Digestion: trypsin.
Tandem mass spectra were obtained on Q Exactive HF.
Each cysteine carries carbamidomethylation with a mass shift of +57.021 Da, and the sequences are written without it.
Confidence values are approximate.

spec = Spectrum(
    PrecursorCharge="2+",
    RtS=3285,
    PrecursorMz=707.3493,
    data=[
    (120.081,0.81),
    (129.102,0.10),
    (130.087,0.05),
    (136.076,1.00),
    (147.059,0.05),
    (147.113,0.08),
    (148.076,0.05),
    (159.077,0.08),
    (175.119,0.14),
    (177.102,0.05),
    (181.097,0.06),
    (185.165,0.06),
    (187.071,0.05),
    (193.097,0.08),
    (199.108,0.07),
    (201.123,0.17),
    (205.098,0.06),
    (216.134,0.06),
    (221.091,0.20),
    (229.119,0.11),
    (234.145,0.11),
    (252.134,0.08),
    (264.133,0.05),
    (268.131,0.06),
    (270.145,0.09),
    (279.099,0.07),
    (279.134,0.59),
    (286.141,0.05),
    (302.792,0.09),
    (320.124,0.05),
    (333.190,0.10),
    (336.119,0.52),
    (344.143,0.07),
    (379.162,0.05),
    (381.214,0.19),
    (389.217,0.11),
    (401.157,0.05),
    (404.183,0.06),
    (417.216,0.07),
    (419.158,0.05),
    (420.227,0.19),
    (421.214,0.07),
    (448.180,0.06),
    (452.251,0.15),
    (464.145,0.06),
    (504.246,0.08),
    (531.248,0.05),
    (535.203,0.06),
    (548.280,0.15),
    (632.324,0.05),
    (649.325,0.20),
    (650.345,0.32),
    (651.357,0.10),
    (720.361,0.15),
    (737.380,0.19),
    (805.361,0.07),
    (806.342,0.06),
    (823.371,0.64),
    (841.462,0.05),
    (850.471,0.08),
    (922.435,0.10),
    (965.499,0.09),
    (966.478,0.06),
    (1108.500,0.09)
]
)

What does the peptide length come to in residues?
13 residues long.

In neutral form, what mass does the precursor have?
A neutral mass of 1412.684 Da follows from (m/z − 1.00728) × 2.

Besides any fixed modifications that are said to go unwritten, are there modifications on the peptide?
No reportable modification.

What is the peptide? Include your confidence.
YGDLDLSPTAFSK (confident, 99%)

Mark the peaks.
immonium F at 120.081, y(1)-H2O at 129.102, y(1)-NH3 at 130.087, immonium Y at 136.076, y(1) at 147.113, internal PT-H2O at 181.097, a(2) at 193.097, internal PT at 199.108, internal LS at 201.123, y(2)-H2O at 216.134, b(2) at 221.091, internal DL at 229.119, y(2) at 234.145, internal PTA-H2O at 252.134, internal PTA at 270.145, internal GDL at 286.141, b(3) at 336.119, internal DLD at 344.143, y(3) at 381.214, internal PTAF at 417.216, y(4) at 452.251, internal PTAFS at 504.246, y(6) at 650.345, y(7)-NH3 at 720.361, y(7) at 737.380, y(8) at 850.471, y(9) at 965.499

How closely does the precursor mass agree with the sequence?
The computed m/z is 707.3485; the error is therefore +1.2 ppm.

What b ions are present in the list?
b2 and b3.